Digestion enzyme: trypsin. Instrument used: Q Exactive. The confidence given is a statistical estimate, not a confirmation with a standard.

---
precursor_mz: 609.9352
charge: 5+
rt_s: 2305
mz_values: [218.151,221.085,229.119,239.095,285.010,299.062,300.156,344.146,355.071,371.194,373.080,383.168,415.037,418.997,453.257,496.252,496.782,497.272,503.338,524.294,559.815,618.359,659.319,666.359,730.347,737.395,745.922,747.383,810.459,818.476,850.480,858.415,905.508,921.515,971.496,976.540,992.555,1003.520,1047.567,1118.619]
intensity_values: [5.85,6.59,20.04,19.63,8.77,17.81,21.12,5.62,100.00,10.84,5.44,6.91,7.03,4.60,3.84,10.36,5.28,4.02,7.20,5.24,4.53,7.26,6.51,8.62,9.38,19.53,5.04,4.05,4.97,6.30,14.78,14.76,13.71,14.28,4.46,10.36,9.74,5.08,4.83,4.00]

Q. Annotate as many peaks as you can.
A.
344.146	internal-IDD
383.168	b(4)
453.257	y(8)^2+
496.252	b(5)
503.338	y(4)
524.294	y(10)^2+
559.815	y(11)^2+
618.359	y(5)
659.319	b(6)
730.347	b(7)
737.395	y(15)-NH3^2+
745.922	y(15)^2+
818.476	y(7)
858.415	b(8)
905.508	y(8)
971.496	b(9)
976.540	y(9)
1118.619	y(11)

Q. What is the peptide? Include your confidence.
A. SSAHIYAQIIDDIKGTTLAAASSLDKSLR, probability 90%

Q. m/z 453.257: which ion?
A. The peak at m/z 453.257 belongs to y(8)^2+, i.e. the last 8 residues (SSLDKSLR), charge 2+.

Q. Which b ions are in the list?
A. b4, b5, b6, b7, b8 and b9.

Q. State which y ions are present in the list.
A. y4, y5, y7, y8, y9, y10, y11 and y15.